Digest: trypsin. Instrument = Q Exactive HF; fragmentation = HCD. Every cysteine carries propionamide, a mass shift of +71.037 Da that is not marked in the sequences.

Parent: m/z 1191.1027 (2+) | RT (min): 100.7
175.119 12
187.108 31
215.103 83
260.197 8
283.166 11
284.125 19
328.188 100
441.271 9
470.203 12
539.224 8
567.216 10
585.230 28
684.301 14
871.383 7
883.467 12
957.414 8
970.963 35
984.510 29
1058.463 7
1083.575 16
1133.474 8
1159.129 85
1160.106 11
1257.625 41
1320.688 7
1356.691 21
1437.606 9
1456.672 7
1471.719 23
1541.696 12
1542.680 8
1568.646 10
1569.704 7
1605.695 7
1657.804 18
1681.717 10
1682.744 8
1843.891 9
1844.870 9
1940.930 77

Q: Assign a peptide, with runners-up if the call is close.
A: DVLLPGEWDVCVTSYEMLIK (prob. 0.99)

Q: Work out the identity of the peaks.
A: {"y2": 260.197, "y7": 883.467, "y8": 984.510, "y9": 1083.575, "y10": 1257.625, "y11": 1356.691, "y12": 1471.719, "y13": 1657.804, "y16": 1940.930, "y16++": 970.963, "b2": 215.103, "b3": 328.188, "b4": 441.271, "a2": 187.108, "int(PGE)": 284.125, "int(PGEW)": 470.203, "int(PGEWD)": 585.230, "int(PGEWDV)": 684.301}